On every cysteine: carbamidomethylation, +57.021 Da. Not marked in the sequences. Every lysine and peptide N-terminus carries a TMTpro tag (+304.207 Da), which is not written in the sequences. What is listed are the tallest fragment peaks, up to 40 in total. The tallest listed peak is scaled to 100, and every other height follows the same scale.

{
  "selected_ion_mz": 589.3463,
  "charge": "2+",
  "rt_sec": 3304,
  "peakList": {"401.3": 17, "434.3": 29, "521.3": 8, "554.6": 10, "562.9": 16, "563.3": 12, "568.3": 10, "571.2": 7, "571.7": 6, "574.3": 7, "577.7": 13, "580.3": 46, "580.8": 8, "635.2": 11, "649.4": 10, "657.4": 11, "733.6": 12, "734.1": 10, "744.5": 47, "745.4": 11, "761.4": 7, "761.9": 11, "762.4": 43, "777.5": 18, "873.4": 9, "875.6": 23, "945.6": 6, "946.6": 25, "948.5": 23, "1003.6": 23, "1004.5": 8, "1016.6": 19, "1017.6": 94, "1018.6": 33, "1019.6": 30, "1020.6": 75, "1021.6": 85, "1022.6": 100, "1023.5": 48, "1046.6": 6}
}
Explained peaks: {"657.4": "y7+", "744.5": "y8+ +S", "434.3": "b1+ +E", "521.3": "b2+ +S", "649.4": "b4+ +AG", "762.4": "b5+ +L", "875.6": "b6+ +L", "946.6": "b7+ +A", "1003.6": "b8+ +G", "568.3": "y6-H2O+", "574.3": "b3-H2O+", "580.3": "precursor-H2O++", "745.4": "y8+ isotope", "1004.5": "b8+ isotope"}
Suggested sequence: ESAGLLAGR, 0.99
Mods: only the fixed ones | Chemical formula: C44[13C]7H89N13[15N]2O16 | Calculated monoisotopic mass: 1176.6787 Da | Mass error: -0.6 ppm | Share of listed intensity explained: 30% | Cleavages seen: 7 of 8 | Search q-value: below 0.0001 | Protein's organism: Streptomyces formicae

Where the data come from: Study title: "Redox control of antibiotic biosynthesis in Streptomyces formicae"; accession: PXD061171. Source species: Streptomyces formicae. The sample: material: whole-cell biomass; medium: SFM agar; time: 5 days growth. The protease used was trypsin. These are CID spectra acquired on Orbitrap Eclipse. Fragment tolerance: 0.5 m/z.